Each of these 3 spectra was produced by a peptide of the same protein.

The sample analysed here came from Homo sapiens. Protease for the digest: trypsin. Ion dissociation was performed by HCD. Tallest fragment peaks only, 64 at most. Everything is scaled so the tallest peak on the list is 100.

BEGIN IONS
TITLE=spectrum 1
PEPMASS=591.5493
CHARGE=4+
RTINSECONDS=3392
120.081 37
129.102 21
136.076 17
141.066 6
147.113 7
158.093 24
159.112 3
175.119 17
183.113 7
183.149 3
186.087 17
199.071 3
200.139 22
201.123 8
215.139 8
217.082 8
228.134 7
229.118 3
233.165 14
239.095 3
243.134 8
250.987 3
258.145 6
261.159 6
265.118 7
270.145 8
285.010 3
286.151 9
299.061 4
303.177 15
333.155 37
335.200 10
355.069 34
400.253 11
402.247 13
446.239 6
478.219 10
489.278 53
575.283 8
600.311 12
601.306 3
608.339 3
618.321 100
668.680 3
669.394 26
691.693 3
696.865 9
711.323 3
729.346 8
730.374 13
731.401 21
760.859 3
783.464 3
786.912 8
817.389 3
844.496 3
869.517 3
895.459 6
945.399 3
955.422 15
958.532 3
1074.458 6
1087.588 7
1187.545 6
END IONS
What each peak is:
175.119: y1+
303.177: y2+
402.247: y3+
489.278: y4+
618.321: y5+
731.401: y6+
844.496: y7+
958.532: y8+
608.339: y10++
730.374: y12++
786.912: y13++
186.087: b2+
333.155: b3+
446.239: b4+
575.283: b5+
286.151: y2-NH3+
600.311: y5-H2O+
158.093: a2+
199.071: int. ES-H2O
200.139: int. NL-CO
201.123: int. LD-CO
215.139: int. LE-CO
217.082: int. ES
228.134: int. NL
229.118: int. LD
233.165: int. FL-CO
243.134: int. LE
258.145: int. EK
261.159: int. FL
120.081: F immonium
Putative peptide: NAFLESELDEKENLLESVQR (99%)

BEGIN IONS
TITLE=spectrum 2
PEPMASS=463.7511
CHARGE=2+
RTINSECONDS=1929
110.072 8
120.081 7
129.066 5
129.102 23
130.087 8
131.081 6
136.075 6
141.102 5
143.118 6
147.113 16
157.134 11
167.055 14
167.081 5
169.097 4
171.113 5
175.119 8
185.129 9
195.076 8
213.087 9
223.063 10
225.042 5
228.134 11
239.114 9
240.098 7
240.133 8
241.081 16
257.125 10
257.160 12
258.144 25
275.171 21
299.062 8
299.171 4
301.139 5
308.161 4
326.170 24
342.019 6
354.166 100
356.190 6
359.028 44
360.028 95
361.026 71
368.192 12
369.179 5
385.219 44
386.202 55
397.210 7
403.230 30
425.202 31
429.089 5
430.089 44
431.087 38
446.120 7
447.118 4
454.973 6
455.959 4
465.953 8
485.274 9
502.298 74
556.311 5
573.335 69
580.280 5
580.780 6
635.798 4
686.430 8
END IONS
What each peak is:
147.113: y1+
275.171: y2+
403.230: y3+
502.298: y4+
573.335: y5+
241.081: b2+
354.166: b3+
425.202: b4+
129.102: y1-H2O+
130.087: y1-NH3+
257.160: y2-H2O+
258.144: y2-NH3+
385.219: y3-H2O+
386.202: y3-NH3+
485.274: y4-NH3+
556.311: y5-NH3+
213.087: a2+
326.170: a3+
397.210: a4+
143.118: int. AV-CO
157.134: int. LA-CO
171.113: int. AV
185.129: int. LA
228.134: int. VQ
257.125: int. QQ
299.171: int. AVQ
356.190: int. VQQ
Putative peptide: (-17.03)-QELAVQQK (99%)

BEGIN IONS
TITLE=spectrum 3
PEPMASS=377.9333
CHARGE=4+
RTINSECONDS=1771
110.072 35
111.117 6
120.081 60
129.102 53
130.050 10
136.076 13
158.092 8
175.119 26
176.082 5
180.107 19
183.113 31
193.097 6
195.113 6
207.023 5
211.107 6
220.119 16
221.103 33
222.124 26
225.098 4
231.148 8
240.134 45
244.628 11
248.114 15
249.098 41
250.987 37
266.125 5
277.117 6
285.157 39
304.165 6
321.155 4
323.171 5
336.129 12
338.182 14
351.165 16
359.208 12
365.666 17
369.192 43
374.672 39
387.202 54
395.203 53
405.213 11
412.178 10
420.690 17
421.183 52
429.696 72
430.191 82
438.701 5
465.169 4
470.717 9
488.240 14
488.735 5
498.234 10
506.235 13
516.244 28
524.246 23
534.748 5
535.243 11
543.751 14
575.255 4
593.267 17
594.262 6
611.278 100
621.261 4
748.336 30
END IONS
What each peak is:
175.119: y1+
338.182: y2+
395.203: y3+
524.246: y4+
611.278: y5+
748.336: y6+
374.672: y6++
438.701: y7++
488.240: y8++
405.213: b3+
158.092: y1-NH3+
321.155: y2-NH3+
506.235: y4-H2O+
593.267: y5-H2O+
365.666: y6-H2O++
429.696: y7-H2O++
430.191: y7-NH3++
543.751: y9-H2O++
240.134: b2-H2O+
387.202: b3-H2O+
516.244: b4-H2O+
225.098: int. HS
266.125: int. QH
277.117: int. FE
110.072: H immonium
120.081: F immonium
136.076: Y immonium
Putative peptide: EKFEVQHSEGYR (99%)

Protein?
Nuclear distribution protein nudE homolog 1 (NDE1, Q9NXR1).

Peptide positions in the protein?
EKFEVQHSEGYR (80-91), NAFLESELDEKENLLESVQR (149-168), QELAVQQK (178-185).

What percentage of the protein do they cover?
40 of 335 residues covered (12%).